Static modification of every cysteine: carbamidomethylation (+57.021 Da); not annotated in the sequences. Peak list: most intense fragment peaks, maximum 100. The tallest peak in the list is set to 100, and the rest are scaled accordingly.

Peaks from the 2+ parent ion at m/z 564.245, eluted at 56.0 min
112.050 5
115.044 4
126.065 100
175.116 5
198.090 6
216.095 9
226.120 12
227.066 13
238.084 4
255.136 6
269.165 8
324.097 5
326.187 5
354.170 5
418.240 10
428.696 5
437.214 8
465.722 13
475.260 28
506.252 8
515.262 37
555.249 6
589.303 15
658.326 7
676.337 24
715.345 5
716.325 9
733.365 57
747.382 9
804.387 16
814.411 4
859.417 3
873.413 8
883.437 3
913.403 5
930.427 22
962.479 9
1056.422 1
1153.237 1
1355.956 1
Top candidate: VGS(ph)AGSNGGSVR - 99%
Modified residues: phosphorylation on S3
Molecular formula: C40H71N16O20P
Cleavages seen: 7 of 11
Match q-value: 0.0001
Neutral mass: 1126.475 Da
Labelled peaks: 175.116 = y1, 418.240 = y4, 475.260 = y5, 589.303 = y6, 676.337 = y7, 733.365 = y8, 804.387 = y9, 324.097 = b3, 658.326 = y7-H2O, 715.345 = y8-H2O, 716.325 = y8-NH3, 873.413 = y10-H3PO4, 437.214 = y10-H3PO4++, 930.427 = y11-H3PO4, 465.722 = y11-H3PO4++, 226.120 = b3-H3PO4, 515.262 = parent-H3PO4++, 555.249 = parent-H2O++

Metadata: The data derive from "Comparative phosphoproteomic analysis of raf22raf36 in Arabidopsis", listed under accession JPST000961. Sample from Arabidopsis thaliana. Peptides were produced with trypsin as the protease. The experiment used TripleTOF 5600 as its mass spectrometer.